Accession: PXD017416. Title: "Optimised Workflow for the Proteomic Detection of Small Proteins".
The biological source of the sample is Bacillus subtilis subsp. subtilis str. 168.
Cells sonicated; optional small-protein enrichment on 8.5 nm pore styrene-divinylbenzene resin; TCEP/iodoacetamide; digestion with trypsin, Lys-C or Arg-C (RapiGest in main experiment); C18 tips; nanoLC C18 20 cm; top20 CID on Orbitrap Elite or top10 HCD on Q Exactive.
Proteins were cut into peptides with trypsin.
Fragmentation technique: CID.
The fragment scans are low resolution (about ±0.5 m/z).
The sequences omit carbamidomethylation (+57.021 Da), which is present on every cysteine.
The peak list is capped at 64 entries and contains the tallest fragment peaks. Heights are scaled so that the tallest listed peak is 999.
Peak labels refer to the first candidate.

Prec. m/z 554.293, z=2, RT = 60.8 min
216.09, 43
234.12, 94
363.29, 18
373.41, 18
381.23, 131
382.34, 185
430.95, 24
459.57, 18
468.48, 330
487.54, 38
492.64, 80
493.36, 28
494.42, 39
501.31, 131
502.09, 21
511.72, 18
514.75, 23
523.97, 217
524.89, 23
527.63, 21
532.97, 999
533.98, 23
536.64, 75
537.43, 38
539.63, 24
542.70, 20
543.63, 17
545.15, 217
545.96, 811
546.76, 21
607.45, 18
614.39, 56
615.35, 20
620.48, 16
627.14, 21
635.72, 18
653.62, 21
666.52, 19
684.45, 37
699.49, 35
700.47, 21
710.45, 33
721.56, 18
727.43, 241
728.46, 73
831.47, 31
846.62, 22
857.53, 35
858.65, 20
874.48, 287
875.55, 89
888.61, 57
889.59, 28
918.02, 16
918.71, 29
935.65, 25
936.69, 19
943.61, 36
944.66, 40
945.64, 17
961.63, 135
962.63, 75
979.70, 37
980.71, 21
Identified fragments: 234.12 [y2+ +SK], 381.23 [y3+ +F], 494.42 [y4+ +I], 382.34 [y6++ +RI], 935.65 [y8+ +GD], 468.48 [y8++], 501.31 [b4+], 614.39 [b5+ +I], 727.43 [b6+ +I], 874.48 [b7+ +F], 961.63 [b8+ +S], 710.45 [b6-NH3+], 857.53 [b7-NH3+], 943.61 [b8-H2O+], 699.49 [a6+], 545.15 [p-H2O++], 615.35 [b5+ M+1], 728.46 [b6+ M+1], 858.65 [b7-NH3+ M+1], 875.55 [b7+ M+1], 962.63 [b8+ M+1]
Putative IDs: {"(carb)-EGDRIIFSK": 0.90}
PTMs: carbamylation on the N-terminus; Monoisotopic mass: 1106.5720 Da; Explained intensity: 42%; Cleavages seen: 7 of 8; Taxon: Bacillus subtilis